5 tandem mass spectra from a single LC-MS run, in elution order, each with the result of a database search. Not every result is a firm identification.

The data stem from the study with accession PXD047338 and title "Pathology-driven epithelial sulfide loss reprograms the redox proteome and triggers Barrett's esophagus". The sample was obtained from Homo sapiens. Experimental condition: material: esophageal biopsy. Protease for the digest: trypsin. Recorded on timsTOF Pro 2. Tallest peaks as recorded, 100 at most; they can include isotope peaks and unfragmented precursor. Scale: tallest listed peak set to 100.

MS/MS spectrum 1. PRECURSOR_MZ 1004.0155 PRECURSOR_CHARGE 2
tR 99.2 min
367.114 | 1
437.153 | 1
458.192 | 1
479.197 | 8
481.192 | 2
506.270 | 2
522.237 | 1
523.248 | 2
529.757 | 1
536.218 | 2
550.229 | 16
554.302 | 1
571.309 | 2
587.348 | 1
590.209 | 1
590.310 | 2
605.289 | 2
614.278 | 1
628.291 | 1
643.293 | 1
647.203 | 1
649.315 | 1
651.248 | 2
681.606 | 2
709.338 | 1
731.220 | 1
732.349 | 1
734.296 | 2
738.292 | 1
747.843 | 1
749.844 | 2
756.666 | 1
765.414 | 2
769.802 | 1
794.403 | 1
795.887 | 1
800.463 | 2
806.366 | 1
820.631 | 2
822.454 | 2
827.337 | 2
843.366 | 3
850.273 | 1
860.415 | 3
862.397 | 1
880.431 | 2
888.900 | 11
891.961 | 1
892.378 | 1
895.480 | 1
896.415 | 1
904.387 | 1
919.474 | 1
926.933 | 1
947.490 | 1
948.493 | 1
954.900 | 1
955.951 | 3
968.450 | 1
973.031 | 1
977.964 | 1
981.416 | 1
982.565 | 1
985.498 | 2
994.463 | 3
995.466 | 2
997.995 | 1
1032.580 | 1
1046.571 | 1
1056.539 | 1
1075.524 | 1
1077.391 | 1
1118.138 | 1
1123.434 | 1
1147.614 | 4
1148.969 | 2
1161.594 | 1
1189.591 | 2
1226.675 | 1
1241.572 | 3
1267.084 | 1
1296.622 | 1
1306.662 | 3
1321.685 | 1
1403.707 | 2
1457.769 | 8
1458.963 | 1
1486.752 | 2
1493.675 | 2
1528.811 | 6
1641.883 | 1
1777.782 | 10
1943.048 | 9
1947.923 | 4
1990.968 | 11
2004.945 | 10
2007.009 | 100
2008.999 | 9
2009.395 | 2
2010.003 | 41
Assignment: M[Dioxidation]MAIAPNVTVM[Oxidation]VGELVGAR - very low or MM[Dioxidation]AIAPNVTVM[Oxidation]VGELVGAR - very low
These differ only in where the modification sits.
Neutral mass: 2006.016 Da
Assigned peaks under the best match: b4 = 479.197, a5 = 522.237, b5 = 550.229, y8 = 800.463, b8-17 = 843.366, b8 = 860.415, y9 = 947.490, y9 M+1 = 948.493, y10-64 = 982.565, y10 = 1046.571, y11 = 1147.614, y14 = 1457.769, y15 = 1528.811, y16 = 1641.883, precursor = 2007.009

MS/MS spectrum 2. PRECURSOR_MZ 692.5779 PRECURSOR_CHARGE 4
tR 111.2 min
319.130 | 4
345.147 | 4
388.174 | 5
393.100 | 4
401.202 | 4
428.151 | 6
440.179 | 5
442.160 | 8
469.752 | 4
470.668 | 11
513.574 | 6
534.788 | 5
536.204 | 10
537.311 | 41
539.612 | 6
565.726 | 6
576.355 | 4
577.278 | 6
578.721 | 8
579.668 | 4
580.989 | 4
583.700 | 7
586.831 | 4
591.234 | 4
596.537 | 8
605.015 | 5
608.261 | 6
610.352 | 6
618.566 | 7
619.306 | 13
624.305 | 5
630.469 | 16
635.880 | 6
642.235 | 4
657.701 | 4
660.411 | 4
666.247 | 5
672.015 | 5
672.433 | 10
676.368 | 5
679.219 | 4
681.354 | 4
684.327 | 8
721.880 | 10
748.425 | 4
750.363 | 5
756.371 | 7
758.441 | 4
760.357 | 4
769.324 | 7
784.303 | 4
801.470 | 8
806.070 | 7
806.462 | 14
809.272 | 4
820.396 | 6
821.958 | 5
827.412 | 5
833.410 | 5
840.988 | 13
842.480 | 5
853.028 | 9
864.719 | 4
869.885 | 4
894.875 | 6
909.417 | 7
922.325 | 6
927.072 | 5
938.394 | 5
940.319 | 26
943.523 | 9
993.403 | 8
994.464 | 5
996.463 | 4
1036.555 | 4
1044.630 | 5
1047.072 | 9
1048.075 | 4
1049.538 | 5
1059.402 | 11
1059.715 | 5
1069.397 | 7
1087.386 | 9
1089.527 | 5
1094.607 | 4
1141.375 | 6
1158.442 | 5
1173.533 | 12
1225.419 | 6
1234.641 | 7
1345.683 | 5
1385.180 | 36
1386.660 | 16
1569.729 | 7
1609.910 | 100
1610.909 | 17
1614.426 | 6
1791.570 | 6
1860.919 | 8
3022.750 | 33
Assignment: no confident match
Neutral mass: 2766.282 Da

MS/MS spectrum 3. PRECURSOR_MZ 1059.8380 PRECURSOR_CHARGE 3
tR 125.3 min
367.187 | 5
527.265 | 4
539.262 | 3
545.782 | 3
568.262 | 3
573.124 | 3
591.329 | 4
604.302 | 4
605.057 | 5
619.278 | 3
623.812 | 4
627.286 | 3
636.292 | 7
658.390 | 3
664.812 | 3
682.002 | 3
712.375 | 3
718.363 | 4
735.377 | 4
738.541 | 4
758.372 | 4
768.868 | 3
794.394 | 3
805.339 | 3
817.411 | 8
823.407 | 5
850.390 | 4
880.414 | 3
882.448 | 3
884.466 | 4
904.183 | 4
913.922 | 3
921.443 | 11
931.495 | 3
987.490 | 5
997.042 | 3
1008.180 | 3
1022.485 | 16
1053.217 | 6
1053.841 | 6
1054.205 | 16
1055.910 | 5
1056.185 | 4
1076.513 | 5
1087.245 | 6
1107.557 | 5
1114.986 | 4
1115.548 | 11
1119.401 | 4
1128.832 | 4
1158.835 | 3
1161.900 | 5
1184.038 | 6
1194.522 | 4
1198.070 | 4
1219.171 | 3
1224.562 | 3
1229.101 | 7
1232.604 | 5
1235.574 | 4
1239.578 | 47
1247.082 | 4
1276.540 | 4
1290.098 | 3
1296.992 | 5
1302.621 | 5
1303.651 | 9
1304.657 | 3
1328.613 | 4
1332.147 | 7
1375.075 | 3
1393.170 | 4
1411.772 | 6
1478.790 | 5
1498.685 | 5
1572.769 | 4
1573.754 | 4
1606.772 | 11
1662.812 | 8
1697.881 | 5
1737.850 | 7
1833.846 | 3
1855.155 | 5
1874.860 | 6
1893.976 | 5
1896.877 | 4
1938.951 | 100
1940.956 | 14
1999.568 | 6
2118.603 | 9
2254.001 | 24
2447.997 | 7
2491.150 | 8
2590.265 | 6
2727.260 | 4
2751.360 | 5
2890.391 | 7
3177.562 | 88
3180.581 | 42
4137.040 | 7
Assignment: KSDLFQEDLYPPTAGPDPALTAEEW[Trp->Kynurenin]LGGR - very low
Neutral mass: 3176.492 Da
Assigned peaks: y14^2+ = 758.372, b14-18^2+ = 794.394, b15-17^2+ = 823.407, y7 = 850.390, b16^2+ = 880.414, y8 = 921.443, y9 = 1022.485, precursor-18^3+ = 1053.841, b9 = 1076.513, b23^2+ = 1229.101, b10 = 1239.578, y12 = 1303.651, y12 M+1 = 1304.657, y14-17 = 1498.685, y15 = 1572.769, b15 = 1662.812, b17 = 1874.860, y19 = 1938.951

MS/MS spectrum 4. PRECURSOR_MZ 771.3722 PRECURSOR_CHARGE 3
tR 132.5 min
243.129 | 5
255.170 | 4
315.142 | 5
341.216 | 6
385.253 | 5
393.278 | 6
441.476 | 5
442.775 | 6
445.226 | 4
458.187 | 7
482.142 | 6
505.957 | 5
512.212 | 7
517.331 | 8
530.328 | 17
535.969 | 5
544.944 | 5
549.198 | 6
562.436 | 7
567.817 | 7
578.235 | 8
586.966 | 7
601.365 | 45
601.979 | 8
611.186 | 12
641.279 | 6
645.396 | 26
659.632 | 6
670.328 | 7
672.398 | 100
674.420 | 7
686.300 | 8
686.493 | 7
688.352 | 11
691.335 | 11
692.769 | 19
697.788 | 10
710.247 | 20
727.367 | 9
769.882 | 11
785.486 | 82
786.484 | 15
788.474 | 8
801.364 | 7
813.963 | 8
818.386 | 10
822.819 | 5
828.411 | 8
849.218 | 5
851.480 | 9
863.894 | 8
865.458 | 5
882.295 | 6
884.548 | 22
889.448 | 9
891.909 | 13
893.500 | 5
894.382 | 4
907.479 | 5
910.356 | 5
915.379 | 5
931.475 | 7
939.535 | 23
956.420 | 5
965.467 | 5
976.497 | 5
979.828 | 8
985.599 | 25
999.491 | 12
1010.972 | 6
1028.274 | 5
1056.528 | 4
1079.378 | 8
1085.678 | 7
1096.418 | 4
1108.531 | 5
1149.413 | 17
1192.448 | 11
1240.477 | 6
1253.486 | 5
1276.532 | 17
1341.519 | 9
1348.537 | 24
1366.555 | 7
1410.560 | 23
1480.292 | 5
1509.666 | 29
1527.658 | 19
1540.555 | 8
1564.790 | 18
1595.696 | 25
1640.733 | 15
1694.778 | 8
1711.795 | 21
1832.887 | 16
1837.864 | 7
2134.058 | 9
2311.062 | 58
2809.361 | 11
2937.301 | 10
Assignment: VQDDEVGDGTTSVTVLAAELLR with an aluminium ion in place of three protons (+23.958 Da) (unlocalised) - low
Neutral mass: 2311.095 Da
Assigned peaks: y8^2+ = 442.775, b4 = 458.187, y4 = 530.328, y5 = 601.365, b5 = 611.186, y6 = 672.398, b6 = 710.247, y7 = 785.486, y7 M+1 = 786.484, y17^2+ = 851.480, b8 = 882.295, y8 = 884.548, y19-18^2+ = 976.497, y9 = 985.599, b14-18 = 1410.560, b15 = 1527.658, b16 = 1640.733

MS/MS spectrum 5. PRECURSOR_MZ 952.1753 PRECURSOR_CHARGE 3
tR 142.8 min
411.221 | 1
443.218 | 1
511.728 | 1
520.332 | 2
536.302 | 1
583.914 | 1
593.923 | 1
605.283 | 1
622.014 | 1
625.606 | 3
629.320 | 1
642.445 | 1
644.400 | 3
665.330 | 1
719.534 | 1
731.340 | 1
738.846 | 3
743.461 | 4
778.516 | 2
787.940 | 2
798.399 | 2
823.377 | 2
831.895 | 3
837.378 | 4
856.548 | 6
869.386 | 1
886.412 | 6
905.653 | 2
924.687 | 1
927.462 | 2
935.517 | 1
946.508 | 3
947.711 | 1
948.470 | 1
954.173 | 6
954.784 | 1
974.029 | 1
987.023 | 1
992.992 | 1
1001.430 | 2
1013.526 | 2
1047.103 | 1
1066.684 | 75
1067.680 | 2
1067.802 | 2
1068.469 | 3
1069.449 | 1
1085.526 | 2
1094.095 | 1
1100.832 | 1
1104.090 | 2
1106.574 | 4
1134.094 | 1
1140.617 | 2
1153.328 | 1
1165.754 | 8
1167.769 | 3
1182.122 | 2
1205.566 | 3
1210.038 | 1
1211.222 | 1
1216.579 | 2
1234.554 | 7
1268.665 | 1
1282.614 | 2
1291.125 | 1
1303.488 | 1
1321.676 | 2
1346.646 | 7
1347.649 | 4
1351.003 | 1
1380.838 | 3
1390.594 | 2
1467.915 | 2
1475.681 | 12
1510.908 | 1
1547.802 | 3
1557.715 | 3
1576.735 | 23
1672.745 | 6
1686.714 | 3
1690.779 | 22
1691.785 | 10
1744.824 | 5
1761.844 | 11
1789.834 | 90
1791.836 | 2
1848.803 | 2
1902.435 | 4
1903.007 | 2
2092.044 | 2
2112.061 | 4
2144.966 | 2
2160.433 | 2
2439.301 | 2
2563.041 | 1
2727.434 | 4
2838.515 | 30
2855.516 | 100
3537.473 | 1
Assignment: unassigned
Neutral mass: 2853.504 Da